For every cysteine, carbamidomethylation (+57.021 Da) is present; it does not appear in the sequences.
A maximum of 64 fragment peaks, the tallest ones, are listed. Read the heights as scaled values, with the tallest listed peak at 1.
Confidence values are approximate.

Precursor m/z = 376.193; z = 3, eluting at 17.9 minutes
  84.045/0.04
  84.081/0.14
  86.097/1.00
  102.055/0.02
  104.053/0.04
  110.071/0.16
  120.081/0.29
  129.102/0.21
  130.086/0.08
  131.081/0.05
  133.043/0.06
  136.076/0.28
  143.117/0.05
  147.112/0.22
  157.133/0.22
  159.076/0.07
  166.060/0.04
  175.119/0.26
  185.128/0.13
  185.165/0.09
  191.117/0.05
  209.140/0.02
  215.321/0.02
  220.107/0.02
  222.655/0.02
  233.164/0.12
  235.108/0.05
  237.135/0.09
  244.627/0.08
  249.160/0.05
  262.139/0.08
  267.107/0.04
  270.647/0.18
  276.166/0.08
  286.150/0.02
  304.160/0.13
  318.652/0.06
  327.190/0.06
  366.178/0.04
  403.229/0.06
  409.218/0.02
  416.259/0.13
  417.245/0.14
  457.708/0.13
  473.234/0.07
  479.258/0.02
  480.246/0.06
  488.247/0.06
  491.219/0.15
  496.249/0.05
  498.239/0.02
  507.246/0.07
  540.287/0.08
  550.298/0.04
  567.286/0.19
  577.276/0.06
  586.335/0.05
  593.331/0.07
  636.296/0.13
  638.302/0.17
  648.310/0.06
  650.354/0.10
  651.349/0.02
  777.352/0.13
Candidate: IVHEACIER
Conf.: firm
Runners-up: none in contention
Modified residues: only the fixed ones
Intensity explained: 37%
Bond coverage: 8 of 8
Organism: Nasonia vitripennis
Neutral mass: 1125.557 Da
Peak identities: {"y1": 175.119, "y2": 304.160, "y3": 417.245, "y4": 577.276, "y5": 648.310, "y6": 777.352, "y7++": 457.708, "y8++": 507.246, "b4": 479.258, "b5": 550.298, "y2-H2O": 286.150, "y8-H2O++": 498.239, "a2": 185.165, "internal VHE": 366.178, "immonium E-H2O": 84.045, "immonium L/I": 86.097, "immonium E": 102.055, "immonium H": 110.071, "immonium C(cam)": 133.043}

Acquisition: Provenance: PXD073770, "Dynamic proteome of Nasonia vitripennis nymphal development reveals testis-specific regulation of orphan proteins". Biological source: Nasonia vitripennis. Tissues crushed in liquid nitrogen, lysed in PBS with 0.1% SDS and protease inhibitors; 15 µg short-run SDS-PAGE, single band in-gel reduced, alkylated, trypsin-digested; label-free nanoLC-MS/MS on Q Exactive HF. Protein cleavage by trypsin. The mass spectrometer used for acquisition was Q Exactive HF.